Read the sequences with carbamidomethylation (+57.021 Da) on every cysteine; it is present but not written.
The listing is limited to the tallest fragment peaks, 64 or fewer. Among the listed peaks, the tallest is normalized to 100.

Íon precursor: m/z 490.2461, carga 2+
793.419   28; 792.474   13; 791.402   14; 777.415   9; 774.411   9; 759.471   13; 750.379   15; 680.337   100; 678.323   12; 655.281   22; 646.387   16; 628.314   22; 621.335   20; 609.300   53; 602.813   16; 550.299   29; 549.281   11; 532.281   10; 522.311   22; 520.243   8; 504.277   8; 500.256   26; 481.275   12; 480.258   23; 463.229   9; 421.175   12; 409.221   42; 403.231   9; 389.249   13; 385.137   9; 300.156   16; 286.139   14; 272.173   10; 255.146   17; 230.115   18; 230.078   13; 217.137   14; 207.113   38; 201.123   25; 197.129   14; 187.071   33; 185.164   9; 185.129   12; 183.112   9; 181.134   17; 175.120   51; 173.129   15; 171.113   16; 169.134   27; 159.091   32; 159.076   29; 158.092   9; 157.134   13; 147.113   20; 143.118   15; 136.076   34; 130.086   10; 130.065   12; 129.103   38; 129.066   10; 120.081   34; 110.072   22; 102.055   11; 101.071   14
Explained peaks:
* 102.055 = imm. E
* 120.081 = imm. F
* 158.092 = y1-NH3
* 159.076 = a2
* 175.120 = y1
* 187.071 = b2
* 300.156 = b3
* 463.229 = y4-NH3
* 480.258 = y4
* 609.300 = y5
* 680.337 = y6
* 793.419 = y7
Suggested sequence: DALAESFAR
Estimated confidence: 0.99
Modified residues: none
Theoretical neutral mass: 978.4771 Da
Precursor error: +0.6 ppm
Share of listed intensity explained: 31%
Bonds covered: 5 of 8
Measured neutral mass: 978.478 Da
Order taken from the database: D1-A2, S6-A8

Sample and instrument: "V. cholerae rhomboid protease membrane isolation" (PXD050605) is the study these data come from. Organism of origin: Vibrio cholerae O1 biovar El Tor str. N16961. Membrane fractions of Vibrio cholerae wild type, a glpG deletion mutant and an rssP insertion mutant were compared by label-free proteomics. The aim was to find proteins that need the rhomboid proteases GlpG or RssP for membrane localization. Sample details: strain: N16961; material: membrane fraction; fraction: gel band 10. Digestion: trypsin. Data acquired on Orbitrap Fusion Lumos.